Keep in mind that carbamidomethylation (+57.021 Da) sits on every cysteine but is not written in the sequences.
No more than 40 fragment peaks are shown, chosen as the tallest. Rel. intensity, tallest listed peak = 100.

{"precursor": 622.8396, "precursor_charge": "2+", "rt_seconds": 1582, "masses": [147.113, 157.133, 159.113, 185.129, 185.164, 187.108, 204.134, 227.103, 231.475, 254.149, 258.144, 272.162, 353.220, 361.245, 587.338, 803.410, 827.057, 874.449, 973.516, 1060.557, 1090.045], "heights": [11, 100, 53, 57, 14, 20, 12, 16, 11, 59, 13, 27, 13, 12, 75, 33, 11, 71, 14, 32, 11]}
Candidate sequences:
1) ALSVASEPELTK	99%
Mods: none; Calculated mass: 1243.6660 Da; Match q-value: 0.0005; Precursor neutral mass: 1243.665 Da; Stretches of unproven order: A1-L2, S6-E7, P8-E9, L10-T11
Fragment ions:
157.133 → a2+
587.338 → y5+
874.449 → y8+
254.149 → b3-H2O+
185.129 → b2+
159.113 → internal SV-CO
803.410 → y7+
1060.557 → y10+
272.162 → b3+
187.108 → internal SV
227.103 → internal EP
973.516 → y9+
258.144 → internal SVA
353.220 → b4-H2O+
361.245 → y3+
147.113 → y1+

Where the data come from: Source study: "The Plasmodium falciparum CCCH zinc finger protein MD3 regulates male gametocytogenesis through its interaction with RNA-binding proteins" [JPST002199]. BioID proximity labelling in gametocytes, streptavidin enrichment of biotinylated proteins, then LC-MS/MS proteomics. Conditions of this sample: organism: Plasmodium falciparum. Peptides were generated by digestion with trypsin. Fragmented by HCD.